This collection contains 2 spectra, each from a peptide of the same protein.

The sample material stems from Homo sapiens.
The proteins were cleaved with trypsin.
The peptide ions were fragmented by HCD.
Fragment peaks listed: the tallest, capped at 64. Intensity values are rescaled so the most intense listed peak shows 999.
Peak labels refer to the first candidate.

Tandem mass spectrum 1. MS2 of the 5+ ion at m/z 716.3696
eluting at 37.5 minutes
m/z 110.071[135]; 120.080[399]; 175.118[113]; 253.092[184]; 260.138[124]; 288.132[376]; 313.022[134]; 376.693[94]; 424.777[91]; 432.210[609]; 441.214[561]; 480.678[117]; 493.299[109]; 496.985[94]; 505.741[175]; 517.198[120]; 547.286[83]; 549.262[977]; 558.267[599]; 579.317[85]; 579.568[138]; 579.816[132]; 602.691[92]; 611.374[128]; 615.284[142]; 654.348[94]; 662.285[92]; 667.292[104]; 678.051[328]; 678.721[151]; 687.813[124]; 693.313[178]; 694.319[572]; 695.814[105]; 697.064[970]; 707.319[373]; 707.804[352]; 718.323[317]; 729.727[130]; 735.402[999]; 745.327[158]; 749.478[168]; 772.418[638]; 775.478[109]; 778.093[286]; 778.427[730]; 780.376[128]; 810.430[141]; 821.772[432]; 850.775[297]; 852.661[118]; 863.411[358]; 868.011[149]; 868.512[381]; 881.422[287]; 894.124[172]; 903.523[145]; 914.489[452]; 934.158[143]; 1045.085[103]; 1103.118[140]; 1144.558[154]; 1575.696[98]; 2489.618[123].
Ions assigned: 749.478 y6; 424.777 y7^2; 493.299 y8^2; 611.374 y10^2; 775.478 y13^2; 868.011 y15^2; 903.523 y16^2; 602.691 y16^3; 678.051 y18^3; 1045.085 y19^2; 697.064 y19^3; 735.402 y20^3; 778.093 y21^3; 821.772 y22^3; 850.775 y23^3; 667.292 b6; 780.376 b7; 881.422 b8; 441.214 b8^2; 558.267 b10^2; 687.813 b12^2; 745.327 b13^2; 615.284 b17^3; 1144.558 b31^3; 863.411 b8-H2O; 432.210 b8-H2O^2; 505.741 b9-H2O^2; 549.262 b10-H2O^2; 110.071 immonium H; 120.080 immonium F; 778.427 y21^3 isotope
Proposed peptides:
* HFHGTSLTFSMQDGPEAGQTVKHVHVHVLPRK (high)

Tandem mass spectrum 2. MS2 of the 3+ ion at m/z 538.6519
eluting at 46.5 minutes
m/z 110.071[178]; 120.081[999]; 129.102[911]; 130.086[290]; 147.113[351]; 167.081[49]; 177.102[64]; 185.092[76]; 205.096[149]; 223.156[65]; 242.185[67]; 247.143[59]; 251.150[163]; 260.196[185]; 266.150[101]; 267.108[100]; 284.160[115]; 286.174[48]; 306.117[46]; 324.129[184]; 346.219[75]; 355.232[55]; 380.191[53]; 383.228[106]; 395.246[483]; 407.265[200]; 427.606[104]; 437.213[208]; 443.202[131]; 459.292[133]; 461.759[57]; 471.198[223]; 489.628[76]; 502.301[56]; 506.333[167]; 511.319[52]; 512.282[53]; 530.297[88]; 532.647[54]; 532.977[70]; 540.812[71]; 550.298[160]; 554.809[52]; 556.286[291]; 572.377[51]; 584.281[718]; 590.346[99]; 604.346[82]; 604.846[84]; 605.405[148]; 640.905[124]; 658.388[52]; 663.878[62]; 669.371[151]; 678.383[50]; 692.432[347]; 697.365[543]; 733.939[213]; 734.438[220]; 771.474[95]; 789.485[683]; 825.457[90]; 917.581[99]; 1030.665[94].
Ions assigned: 147.113 y1; 260.196 y2; 407.265 y3; 506.333 y4; 605.405 y5; 692.432 y6; 789.485 y7; 395.246 y7^2; 917.581 y8; 459.292 y8^2; 1030.665 y9; 572.377 y10^2; 640.905 y11^2; 427.606 y11^3; 733.939 y13^2; 489.628 y13^3; 205.096 b2; 471.198 b4; 584.281 b5; 697.365 b6; 825.457 b7; 461.759 b8^2; 554.809 b10^2; 604.346 b11^2; 129.102 y1-H2O; 130.086 y1-NH3; 242.185 y2-H2O; 771.474 y7-H2O; 669.371 b12-NH3^2; 177.102 a2; 443.202 a4; 556.286 a5; 532.647 parent-H2O^3; 532.977 parent-NH3^3; 167.081 internal-PS-H2O; 185.092 internal-PS; 223.156 internal-HL-CO; 247.143 internal-VF; 251.150 internal-HL; 266.150 internal-PSV-H2O; 267.108 internal-Q(+0.98)H; 284.160 internal-PSV; 286.174 internal-SVV; 324.129 internal-GQ(+0.98)H; 380.191 internal-Q(+0.98)HL; 383.228 internal-PSVV; 437.213 internal-GQ(+0.98)HL; 530.297 internal-PSVVF; 110.071 immonium H; 120.081 immonium F; 604.846 b11^2 isotope; 734.438 y13^2 isotope
Proposed peptides:
* FGQ(+0.98)HLIKPSVVFLK (high)

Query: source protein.
Bis(5'-adenosyl)-triphosphatase (FHIT, P49789).

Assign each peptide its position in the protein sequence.
FGQHLIKPSVVFLK (5-18), HFHGTSLTFSMQDGPEAGQTVKHVHVHVLPRK (72-103).

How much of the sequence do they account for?
Coverage by residue: 46 of 147 (31%).